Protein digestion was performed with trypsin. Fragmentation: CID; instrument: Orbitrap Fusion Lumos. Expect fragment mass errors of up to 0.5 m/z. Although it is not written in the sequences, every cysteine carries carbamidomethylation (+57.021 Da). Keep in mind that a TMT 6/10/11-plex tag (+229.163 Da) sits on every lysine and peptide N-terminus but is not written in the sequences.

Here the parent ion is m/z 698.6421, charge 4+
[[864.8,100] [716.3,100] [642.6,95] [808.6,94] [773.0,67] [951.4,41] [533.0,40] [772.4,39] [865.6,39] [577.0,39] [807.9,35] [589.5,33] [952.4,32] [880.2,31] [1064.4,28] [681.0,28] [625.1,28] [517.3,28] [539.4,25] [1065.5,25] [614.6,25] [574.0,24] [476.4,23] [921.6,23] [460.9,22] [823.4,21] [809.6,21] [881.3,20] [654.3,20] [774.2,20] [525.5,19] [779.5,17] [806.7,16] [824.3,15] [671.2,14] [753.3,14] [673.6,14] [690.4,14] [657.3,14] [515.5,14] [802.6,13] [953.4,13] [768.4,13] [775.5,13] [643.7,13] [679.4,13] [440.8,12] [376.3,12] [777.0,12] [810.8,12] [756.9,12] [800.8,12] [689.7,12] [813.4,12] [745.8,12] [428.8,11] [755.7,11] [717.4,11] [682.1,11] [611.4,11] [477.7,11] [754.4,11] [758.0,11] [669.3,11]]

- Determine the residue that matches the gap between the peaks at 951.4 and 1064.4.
  With a residue mass of 113.1, leucine or isoleucine (L/I) matches the gap of 113.0.

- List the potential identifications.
  GMEFEGAIIALFHLLATRTDK
Confidence in the match: very high
Not ruled out: none in contention

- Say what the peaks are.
  y(1): 376.3
y(6)++: 460.9
y(9)++: 642.6
y(10)++: 716.3
y(11)++: 772.4
y(12)++: 807.9
y(13)++: 864.8
y(13)+++: 577.0
b(7): 951.4
b(8): 1064.4
b(5) or b(13)++: 823.4
b(6) or b(14)++: 880.2

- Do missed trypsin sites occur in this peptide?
  The sequence shows 1: after R18.

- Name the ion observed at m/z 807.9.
  Peak at m/z 807.9, assigned y(12)++: the last 12 residues (ALFHLLATRTDK), charge 2+.